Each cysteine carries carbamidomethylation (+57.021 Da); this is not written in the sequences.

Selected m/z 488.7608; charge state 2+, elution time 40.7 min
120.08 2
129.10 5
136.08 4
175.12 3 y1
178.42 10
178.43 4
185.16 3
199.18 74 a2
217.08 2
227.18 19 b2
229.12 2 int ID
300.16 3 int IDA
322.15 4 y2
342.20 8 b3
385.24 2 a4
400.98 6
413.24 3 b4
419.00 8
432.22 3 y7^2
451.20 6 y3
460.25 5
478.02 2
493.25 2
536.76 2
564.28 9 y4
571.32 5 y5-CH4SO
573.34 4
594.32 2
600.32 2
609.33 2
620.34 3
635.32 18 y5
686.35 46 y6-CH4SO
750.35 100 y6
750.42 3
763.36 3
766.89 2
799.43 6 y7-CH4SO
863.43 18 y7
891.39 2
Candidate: IIDALEM(ox)R
P(correct): 99%
Modified residues: oxidation on M7 | Formula: C41H73N11O14S | Monoisotopic mass: 975.5059 Da | Intensity explained: 81% | Protein's organism: Homo sapiens | Measured neutral mass: 975.507 Da

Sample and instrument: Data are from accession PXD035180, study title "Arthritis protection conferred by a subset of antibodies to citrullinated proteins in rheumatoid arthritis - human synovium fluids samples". Derived from Homo sapiens. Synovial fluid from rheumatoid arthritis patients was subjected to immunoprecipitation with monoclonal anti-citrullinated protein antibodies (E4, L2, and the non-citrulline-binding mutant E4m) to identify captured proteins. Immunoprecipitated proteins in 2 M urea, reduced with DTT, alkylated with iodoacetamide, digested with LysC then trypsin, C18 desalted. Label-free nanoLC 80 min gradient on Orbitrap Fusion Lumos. Experimental condition: material: synovial fluid, immunoprecipitated; clinical group: rheumatoid arthritis. Digestion was done with trypsin. The instrument in this experiment was Orbitrap Fusion Lumos; ions were fragmented by HCD.